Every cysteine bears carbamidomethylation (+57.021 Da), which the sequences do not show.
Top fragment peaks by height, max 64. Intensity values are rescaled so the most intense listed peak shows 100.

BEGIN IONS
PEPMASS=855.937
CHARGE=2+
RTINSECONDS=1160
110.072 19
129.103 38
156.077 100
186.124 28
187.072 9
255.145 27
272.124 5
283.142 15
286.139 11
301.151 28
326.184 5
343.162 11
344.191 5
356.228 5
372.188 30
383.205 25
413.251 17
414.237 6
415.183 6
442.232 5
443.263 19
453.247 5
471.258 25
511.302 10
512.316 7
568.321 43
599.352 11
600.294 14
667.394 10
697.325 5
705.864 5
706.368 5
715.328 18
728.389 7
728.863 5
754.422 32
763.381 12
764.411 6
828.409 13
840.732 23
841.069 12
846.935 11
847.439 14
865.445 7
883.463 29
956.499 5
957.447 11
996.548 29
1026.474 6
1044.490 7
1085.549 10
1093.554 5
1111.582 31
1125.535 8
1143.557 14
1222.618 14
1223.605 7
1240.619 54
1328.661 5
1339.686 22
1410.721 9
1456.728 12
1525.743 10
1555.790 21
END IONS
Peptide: GKDAVEDLESVGKGAVH
Match confidence: secure, 99%
Molecular formula: C72H119N21O27; Monoisotopic mass: 1709.8584 Da; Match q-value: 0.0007; Taxon: Homo sapiens
Ion assignments:
110.072	immonium H
156.077	y1
186.124	b2
187.072	int. DA
255.145	y2
283.142	b3-H2O
286.139	int. DAV
301.151	b3
326.184	y3
344.191	a4
356.228	int. KGAV
372.188	b4
383.205	y4
414.237	int. KDAV
415.183	int. DAVE
442.232	y9(2+)
443.263	a5
453.247	b5-H2O
471.258	b5
511.302	y5
568.321	y6
600.294	b6
667.394	y7
697.325	b7-H2O
705.864	y14(2+)
706.368	y14(2+) M+1
715.328	b7
728.863	b15(2+)
754.422	y8
763.381	y15(2+)
828.409	b8
846.935	precursor-H2O(2+)
847.439	precursor-H2O(2+) M+1
865.445	y9-H2O
883.463	y9
957.447	b9
996.548	y10
1026.474	b10-H2O
1044.490	b10
1093.554	y11-H2O
1111.582	y11
1125.535	b11-H2O
1143.557	b11
1222.618	y12-H2O
1223.605	y12-NH3
1240.619	y12
1328.661	b13
1339.686	y13
1410.721	y14
1456.728	b15
1525.743	y15
1555.790	b16

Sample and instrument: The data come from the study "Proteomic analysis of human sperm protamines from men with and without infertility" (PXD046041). This one is from Homo sapiens. The sample: material: sperm; extract: acid-extracted protamines, gel bands of protamine 1 and 2. Proteins were subjected to digestion with chymotrypsin. These spectra were measured on Orbitrap Fusion Lumos.